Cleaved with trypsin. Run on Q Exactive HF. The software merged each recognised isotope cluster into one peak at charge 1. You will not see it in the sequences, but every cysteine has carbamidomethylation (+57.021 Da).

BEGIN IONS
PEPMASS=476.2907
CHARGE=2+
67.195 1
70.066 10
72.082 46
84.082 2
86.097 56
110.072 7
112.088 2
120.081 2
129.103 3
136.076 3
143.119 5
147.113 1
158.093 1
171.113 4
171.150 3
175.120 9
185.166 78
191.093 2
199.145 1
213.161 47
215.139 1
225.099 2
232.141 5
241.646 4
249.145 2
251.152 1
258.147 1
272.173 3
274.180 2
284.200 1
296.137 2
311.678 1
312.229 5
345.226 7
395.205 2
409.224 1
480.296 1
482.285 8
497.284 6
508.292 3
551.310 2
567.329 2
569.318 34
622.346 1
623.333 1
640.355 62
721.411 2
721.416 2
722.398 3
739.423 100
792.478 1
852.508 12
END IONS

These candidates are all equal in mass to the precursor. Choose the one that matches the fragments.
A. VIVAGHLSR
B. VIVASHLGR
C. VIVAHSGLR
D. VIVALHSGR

Option B.

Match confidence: very strong, 99%
Annotated peaks:
- 739.423: y7
- 185.166: a2
- 640.355: y6
- 86.097: imm. L/I
- 213.161: b2
- 72.082: imm. V
- 569.318: y5
- 852.508: y8
- 175.120: y1
- 482.285: y4
- 345.226: y3
- 110.072: imm. H
- 312.229: b3
- 143.119: internal VA-CO
- 232.141: y2
- 241.646: y4++
- 171.113: internal VA
- 722.398: y7-NH3
- 395.205: internal VASH
- 225.099: internal SH
- 112.088: imm. R-NH3
- 721.411: y7-H2O
- 551.310: y5-H2O
- 296.137: internal ASH
- 623.333: y6-NH3
- 409.224: internal ASHL
- 258.147: internal VAS
- 251.152: internal HL
- 158.093: y1-NH3
- 311.678: y6-H2O++
- 284.200: internal IVA
- 622.346: y6-H2O